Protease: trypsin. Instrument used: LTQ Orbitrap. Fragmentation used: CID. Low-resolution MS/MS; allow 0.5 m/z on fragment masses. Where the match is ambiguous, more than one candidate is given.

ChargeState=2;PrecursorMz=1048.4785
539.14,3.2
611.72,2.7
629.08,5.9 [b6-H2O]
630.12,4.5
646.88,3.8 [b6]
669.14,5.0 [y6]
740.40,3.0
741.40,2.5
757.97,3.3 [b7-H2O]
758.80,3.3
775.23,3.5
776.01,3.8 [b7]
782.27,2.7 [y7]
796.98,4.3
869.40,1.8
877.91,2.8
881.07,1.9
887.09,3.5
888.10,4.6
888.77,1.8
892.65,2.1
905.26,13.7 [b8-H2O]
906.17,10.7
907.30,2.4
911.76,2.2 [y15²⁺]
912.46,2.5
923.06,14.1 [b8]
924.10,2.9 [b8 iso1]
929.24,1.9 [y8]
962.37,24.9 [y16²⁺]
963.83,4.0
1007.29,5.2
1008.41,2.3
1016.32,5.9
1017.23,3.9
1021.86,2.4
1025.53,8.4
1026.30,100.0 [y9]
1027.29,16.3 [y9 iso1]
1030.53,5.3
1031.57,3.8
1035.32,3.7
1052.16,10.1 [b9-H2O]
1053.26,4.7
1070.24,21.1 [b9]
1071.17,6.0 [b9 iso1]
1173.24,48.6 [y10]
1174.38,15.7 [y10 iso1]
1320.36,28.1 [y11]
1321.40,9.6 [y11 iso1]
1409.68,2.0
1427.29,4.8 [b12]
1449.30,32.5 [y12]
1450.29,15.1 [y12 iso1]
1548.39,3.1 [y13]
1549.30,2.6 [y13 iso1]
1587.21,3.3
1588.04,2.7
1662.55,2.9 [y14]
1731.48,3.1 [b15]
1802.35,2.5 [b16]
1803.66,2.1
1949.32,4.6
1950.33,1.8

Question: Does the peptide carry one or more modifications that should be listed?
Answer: Yes. To report: carbamidomethylation on C4, oxidation on M11 and carbamidomethylation on C13.

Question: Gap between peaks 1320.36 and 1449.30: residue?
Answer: Gap of 128.94 observed, consistent with residue mass 129.04 for glutamate (E).

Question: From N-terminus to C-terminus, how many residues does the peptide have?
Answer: Its length is 18 residues.

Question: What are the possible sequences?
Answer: TATC[Carbamidomethyl]NVEFFPM[Oxidation]LC[Carbamidomethyl]GSAFK (99%)

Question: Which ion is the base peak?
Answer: The ion y9 gives the peak at m/z 1026.30; it corresponds to the last 9 residues (PMLCGSAFK), charge 1+.

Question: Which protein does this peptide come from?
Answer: Elongation factor G (fusA, A0A2T5IP98), residues 247 to 264.

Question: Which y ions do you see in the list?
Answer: y6, y7, y8, y9, y10, y11, y12, y13, y14, y15 and y16.

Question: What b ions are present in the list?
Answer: b6, b7, b8, b9, b12, b15 and b16.